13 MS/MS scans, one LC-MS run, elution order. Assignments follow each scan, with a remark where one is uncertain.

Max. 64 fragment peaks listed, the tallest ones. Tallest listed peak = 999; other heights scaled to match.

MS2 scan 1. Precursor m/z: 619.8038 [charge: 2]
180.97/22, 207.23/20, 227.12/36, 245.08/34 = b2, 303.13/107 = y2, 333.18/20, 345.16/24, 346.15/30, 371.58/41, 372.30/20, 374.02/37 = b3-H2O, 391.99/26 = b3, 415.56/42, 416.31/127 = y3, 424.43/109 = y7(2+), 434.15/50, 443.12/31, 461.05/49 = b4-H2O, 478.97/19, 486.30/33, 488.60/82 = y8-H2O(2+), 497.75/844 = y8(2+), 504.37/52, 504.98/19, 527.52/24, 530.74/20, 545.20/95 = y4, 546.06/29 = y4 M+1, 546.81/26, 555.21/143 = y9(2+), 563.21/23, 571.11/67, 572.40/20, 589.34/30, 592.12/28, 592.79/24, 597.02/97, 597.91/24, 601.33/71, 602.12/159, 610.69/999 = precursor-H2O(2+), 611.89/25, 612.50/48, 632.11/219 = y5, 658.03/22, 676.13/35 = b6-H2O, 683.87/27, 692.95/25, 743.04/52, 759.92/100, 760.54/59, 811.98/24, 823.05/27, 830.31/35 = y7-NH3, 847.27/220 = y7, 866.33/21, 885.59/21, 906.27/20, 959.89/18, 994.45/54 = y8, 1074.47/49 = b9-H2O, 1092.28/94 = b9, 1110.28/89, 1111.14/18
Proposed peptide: EDFSQSELRK, 99%
Elemental formula: C52H83N15O20

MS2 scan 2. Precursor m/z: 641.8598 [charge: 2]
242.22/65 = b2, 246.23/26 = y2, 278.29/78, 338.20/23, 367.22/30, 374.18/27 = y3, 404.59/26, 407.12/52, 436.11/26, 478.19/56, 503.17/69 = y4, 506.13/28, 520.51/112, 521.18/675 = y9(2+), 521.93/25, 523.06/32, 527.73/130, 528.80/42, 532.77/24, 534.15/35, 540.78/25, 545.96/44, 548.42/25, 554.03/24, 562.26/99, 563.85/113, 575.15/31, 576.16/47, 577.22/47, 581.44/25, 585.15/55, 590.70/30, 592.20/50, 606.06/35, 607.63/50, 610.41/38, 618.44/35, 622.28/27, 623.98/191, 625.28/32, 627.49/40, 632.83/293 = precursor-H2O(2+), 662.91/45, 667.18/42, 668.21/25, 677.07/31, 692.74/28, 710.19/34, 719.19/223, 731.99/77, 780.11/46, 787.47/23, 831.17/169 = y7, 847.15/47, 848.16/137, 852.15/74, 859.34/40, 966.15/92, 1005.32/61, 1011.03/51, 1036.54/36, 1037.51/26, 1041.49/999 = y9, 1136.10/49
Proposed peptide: LKPLVNDEQAR, 95%
Elemental formula: C55H95N17O18

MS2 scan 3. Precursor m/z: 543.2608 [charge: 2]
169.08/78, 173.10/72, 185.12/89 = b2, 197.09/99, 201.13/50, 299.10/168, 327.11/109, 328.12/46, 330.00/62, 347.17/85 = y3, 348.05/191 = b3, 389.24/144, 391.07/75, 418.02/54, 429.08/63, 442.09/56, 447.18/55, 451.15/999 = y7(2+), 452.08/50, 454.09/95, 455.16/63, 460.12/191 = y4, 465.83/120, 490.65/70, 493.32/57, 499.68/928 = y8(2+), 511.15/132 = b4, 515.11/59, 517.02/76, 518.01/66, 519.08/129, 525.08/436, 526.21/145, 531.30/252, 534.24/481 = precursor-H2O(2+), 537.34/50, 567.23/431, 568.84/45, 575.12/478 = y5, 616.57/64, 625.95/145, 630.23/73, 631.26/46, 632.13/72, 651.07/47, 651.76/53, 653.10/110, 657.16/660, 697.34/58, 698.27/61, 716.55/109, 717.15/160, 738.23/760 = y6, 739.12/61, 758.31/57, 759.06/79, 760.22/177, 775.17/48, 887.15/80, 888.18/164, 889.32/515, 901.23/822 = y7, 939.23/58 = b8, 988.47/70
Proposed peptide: SPYYDIAEK, 98%
Elemental formula: C50H72N10O17

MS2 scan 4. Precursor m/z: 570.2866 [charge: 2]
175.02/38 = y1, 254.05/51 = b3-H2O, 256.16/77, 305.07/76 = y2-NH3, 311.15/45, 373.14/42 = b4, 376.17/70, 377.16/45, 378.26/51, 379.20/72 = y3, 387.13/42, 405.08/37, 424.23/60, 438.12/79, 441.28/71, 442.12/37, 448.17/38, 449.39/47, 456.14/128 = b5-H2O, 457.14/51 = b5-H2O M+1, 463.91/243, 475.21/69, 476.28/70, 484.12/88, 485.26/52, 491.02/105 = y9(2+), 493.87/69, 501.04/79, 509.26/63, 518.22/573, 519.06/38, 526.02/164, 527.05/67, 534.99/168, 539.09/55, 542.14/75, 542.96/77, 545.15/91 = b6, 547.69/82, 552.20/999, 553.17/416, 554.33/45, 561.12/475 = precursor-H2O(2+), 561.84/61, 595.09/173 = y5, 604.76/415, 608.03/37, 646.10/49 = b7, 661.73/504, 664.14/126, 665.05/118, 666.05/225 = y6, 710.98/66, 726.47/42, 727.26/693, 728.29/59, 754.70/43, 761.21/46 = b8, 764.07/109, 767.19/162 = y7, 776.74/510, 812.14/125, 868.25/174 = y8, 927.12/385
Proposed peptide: ASLTTATDGFR, 99%
Elemental formula: C48H78N14O18

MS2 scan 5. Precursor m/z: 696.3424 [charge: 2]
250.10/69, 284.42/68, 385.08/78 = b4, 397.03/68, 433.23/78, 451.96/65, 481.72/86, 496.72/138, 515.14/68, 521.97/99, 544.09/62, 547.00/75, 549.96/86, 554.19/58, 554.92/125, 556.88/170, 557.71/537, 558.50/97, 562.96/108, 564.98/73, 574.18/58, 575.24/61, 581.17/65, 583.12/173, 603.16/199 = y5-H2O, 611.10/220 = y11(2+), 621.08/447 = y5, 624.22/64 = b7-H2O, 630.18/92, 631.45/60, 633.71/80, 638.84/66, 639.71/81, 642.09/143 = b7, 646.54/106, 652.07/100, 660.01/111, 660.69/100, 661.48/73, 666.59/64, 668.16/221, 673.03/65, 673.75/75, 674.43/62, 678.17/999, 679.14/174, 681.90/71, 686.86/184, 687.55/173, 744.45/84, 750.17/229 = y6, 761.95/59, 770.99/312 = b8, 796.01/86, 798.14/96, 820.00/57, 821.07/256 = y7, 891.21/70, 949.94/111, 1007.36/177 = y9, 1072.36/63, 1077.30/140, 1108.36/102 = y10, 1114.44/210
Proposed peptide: GILTGEAEPDYAR, 98%
Elemental formula: C60H94N16O22

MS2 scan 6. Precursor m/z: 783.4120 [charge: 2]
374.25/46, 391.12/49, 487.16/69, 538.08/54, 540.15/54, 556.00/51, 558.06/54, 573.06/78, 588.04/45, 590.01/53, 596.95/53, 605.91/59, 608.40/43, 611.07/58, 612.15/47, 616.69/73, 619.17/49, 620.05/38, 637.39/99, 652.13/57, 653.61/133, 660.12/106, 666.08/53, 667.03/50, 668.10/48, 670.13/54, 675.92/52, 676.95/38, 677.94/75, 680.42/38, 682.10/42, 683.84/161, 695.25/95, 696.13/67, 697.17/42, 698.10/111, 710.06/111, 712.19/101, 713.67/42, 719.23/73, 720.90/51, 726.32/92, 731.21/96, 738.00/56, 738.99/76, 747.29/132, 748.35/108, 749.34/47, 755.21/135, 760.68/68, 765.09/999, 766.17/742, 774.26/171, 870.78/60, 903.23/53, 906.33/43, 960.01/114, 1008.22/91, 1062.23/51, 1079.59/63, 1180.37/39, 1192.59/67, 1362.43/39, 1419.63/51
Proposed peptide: none found

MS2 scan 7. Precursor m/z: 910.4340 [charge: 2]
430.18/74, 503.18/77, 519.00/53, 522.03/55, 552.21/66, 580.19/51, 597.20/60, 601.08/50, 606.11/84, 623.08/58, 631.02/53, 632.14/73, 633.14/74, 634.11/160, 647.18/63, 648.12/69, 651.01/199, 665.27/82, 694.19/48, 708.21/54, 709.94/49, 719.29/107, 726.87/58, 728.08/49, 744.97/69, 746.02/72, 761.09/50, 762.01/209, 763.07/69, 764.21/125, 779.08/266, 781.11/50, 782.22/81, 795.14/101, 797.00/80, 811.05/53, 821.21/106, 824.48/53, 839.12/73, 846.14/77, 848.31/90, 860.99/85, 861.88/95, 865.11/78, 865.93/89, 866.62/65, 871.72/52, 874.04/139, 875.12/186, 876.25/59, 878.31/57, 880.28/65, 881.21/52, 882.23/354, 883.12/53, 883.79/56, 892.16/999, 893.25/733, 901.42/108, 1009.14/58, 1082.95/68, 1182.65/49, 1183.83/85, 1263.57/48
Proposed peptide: unassigned

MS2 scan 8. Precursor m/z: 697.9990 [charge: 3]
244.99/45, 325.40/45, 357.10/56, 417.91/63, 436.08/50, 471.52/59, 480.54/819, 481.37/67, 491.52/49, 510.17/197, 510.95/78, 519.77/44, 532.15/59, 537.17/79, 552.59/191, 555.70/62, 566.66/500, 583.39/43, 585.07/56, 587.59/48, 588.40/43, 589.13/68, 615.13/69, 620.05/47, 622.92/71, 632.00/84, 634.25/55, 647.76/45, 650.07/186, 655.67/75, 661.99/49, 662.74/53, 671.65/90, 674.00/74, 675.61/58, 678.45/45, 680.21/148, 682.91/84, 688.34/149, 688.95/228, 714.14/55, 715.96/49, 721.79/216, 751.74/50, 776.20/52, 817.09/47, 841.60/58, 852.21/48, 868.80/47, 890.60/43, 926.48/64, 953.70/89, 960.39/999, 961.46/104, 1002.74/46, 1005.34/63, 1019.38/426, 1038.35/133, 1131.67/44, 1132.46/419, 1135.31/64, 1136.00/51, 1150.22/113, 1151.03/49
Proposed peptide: no reliable match

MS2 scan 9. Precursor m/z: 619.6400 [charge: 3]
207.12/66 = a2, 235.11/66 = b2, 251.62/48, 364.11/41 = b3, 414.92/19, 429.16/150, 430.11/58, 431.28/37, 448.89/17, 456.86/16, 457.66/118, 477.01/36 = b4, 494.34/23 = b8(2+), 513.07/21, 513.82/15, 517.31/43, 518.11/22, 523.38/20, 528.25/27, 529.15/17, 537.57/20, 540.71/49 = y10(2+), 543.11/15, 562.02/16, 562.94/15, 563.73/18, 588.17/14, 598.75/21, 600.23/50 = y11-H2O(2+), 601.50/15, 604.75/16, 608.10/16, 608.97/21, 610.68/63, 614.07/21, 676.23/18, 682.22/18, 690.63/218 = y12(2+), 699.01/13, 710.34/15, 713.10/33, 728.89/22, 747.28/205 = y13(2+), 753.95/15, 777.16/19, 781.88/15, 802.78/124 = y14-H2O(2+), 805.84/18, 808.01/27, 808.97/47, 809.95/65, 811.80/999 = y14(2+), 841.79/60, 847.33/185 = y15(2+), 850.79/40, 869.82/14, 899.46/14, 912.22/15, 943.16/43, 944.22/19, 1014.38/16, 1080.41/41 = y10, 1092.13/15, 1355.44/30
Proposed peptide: YAELYHPISTDSFVSK, 95%
Elemental formula: C86H125N19O27

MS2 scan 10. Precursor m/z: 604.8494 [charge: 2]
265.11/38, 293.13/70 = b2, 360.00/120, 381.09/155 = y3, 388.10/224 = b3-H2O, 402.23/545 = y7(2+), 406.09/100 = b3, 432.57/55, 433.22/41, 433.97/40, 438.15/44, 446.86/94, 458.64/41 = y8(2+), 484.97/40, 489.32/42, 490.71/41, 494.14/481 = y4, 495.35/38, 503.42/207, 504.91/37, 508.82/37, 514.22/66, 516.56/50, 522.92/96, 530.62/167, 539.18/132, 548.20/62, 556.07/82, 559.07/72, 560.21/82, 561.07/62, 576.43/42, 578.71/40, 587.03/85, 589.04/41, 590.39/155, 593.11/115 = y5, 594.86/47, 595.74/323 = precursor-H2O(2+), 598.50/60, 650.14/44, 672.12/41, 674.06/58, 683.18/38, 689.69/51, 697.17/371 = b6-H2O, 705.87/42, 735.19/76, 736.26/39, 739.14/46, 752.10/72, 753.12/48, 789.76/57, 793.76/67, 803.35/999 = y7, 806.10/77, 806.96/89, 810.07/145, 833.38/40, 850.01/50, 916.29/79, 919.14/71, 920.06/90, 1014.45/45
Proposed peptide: EYIPLVIFSK, 80%

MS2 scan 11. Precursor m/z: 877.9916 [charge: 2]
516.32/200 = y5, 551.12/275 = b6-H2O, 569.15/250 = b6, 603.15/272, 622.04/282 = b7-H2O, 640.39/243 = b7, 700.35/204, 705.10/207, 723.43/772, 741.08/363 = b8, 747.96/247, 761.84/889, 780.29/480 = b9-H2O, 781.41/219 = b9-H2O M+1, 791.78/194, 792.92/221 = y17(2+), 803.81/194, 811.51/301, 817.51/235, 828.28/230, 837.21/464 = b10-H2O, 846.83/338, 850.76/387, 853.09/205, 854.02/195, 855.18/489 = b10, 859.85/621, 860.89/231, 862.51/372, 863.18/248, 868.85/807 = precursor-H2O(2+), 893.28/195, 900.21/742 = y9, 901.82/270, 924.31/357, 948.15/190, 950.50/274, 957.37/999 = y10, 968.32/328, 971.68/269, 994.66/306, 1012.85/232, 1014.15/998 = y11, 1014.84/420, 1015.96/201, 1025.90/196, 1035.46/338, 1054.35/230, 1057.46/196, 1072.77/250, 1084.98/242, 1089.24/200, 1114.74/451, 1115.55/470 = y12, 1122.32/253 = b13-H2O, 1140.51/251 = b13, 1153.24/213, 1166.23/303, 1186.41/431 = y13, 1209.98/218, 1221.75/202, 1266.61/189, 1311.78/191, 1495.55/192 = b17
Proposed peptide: GLATILATGGPGMVNAALK, 98%
Elemental formula: C77H135N21O23S

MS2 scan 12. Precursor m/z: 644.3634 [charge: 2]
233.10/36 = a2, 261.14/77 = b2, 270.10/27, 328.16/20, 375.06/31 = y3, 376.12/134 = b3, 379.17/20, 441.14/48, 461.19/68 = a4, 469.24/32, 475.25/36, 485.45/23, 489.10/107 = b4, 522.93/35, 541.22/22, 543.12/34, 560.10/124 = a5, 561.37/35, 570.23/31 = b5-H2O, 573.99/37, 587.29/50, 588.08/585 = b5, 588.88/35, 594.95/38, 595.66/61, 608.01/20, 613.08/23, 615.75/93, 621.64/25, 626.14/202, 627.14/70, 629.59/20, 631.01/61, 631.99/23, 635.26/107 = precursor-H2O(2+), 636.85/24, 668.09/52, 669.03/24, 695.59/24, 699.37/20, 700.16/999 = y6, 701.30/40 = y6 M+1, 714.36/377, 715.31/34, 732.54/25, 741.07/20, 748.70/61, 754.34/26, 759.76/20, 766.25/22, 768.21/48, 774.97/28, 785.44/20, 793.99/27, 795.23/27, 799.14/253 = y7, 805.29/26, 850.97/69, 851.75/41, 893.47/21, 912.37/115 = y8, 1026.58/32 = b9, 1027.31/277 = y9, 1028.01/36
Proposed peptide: LFDLVPEVLDK, 85%
Elemental formula: C61H98N12O18

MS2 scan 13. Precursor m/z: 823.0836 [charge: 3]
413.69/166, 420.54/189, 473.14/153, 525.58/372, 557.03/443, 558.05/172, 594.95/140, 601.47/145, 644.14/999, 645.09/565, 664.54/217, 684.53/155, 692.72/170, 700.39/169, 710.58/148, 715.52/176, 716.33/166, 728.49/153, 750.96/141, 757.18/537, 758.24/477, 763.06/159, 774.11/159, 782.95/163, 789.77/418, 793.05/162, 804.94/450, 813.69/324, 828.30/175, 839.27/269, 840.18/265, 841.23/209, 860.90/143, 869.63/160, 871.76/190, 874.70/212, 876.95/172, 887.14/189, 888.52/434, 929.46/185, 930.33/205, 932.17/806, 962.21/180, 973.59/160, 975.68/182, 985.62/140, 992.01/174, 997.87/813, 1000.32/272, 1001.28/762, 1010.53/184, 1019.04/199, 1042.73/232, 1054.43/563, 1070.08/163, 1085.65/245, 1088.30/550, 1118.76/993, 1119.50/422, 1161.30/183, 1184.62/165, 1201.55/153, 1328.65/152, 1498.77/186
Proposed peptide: unassigned

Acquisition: Proteins were cut into peptides with trypsin. Acquisition: CID on Orbitrap Fusion Lumos. Fragment tolerance: 0.5 m/z.